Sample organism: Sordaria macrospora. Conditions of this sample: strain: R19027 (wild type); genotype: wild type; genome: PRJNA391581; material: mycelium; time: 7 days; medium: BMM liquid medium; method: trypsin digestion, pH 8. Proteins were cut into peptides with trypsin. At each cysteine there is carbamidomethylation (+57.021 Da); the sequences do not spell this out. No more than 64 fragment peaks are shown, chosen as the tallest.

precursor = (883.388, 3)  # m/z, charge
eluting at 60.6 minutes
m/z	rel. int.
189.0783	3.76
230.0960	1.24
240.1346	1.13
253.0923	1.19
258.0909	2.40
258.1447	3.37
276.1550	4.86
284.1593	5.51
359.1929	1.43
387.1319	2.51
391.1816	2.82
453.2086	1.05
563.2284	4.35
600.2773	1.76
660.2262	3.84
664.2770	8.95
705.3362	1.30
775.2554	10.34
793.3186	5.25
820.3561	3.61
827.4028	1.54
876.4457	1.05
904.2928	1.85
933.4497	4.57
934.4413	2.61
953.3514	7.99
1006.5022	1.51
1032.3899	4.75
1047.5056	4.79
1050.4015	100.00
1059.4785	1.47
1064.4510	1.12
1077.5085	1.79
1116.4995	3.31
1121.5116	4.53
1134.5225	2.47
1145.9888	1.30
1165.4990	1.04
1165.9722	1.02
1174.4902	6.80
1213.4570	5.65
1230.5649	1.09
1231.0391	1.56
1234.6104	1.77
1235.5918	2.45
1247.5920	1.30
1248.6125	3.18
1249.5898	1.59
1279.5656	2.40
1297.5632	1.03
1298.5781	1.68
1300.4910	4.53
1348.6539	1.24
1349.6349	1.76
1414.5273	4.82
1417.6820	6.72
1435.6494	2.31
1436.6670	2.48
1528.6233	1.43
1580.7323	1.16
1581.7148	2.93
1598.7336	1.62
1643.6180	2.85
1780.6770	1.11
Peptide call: TSIGYFSLHDINSYPCETGDDEK 99%
Formula: C114H166N28O43S
Bond coverage: 13 of 22
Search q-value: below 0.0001
Source protein: Histone deacetylase domain-containing protein (SMACR_07369, A0A8S8ZS87)
Position in protein: 496-518
Precursor neutral mass: 2647.142 Da
Explained peaks: 1050.4015 -> y9 | 664.2770 -> y6 | 953.3514 -> y8 | 1417.6820 -> b13-H2O | 1213.4570 -> y10 | 284.1593 -> b3-H2O | 793.3186 -> y7 | 276.1550 -> y2 | 1414.5273 -> y12 | 1032.3899 -> y9-H2O | 1300.4910 -> y11 | 1121.5116 -> b10 | 563.2284 -> y5 | 660.2262 -> int. PCETGD | 258.1447 -> y2-H2O | 1581.7148 -> b14-NH3 | 391.1816 -> y3 | 387.1319 -> int. PCE | 258.0909 -> int. PC | 1234.6104 -> b11 | 1598.7336 -> b14 | 1006.5022 -> b9 | 359.1929 -> b4 | 1348.6539 -> b12 | 230.0960 -> int. PC-CO | 253.0923 -> int. HD | 1580.7323 -> b14-H2O | 453.2086 -> int. SLHD | 1165.4990 -> y20-NH3++